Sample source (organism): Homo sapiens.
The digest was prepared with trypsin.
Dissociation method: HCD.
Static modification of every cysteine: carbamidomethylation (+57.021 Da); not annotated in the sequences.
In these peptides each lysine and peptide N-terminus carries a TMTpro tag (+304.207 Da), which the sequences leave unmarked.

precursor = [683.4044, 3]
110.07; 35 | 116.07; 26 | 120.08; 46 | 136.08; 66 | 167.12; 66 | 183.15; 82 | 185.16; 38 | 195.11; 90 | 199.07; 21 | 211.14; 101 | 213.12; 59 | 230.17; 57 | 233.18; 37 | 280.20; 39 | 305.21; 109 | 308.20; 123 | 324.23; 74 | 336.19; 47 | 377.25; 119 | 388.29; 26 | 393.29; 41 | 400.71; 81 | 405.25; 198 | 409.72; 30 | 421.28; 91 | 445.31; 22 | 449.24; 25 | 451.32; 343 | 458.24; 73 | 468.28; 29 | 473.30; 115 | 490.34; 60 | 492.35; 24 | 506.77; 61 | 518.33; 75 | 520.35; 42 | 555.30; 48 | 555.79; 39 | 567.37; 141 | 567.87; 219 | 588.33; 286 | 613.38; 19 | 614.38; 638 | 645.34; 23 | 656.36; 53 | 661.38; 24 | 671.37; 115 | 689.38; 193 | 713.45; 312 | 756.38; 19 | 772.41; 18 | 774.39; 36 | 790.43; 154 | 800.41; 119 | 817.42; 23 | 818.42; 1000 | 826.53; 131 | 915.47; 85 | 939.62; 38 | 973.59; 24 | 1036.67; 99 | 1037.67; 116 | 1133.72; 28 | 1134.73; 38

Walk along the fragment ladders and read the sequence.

Precursor at m/z 683.4044 and 3+, hence neutral mass 2047.191 Da.

For the y series, read from the C-terminus and start from water plus a proton (19.018):
y1 451.32: +432.30 = K(+304.21)
y2 614.38: +163.06 = Y
y3 713.45: +99.07 = V
y4 826.53: +113.08 = L/I
y5 939.62: +113.09 = L/I
y6 1036.67: +97.05 = P
y7 1133.72: +97.05 = P
What remains between the final y ion and the whole peptide (MH+)? 914.48 = a stretch of undetermined residues

From the N-terminus, the b series, with one proton (1.007) as its origin:
b2 473.30: +472.29 = a gap that could be A + P, after taking off the terminal +304.21
b3 588.33: +115.03 = D
b4 689.38: +101.05 = T
b5 818.42: +129.04 = E
b6 915.47: +97.05 = P

From these steps alone: <gap 472.29>DTEPPPLLVYK. Any L could be I.

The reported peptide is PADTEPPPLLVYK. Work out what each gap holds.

472.29 Da is [TMTpro]-PA, whose residues add up to 472.297.
Whole peptide: calculated 2047.185 Da, measured 2047.191.

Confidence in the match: secure
Peak assignments: 136.08: immonium Y | 167.12: int PP-CO | 183.15: int PL-CO | 195.11: int PP | 211.14: int PL | 305.21: tag ion | 308.20: int PPL | 324.23: int PLL | 405.25: int PPPL | 421.28: int PPLL | 445.31: a(2)+ | 451.32: y(1)+ | 473.30: b(2)+ | 518.33: int PPPLL | 520.35: int PPLLV | 567.37: y(7)++ | 588.33: b(3)+ | 614.38: y(2)+ | 661.38: a(4)+ | 671.37: b(4)-H2O+ | 689.38: b(4)+ | 713.45: y(3)+ | 790.43: a(5)+ | 800.41: b(5)-H2O+ | 818.42: b(5)+ | 826.53: y(4)+ | 915.47: b(6)+ | 939.62: y(5)+ | 1036.67: y(6)+ | 1037.67: y(6)+ isotope | 1133.72: y(7)+ | 1134.73: y(7)+ isotope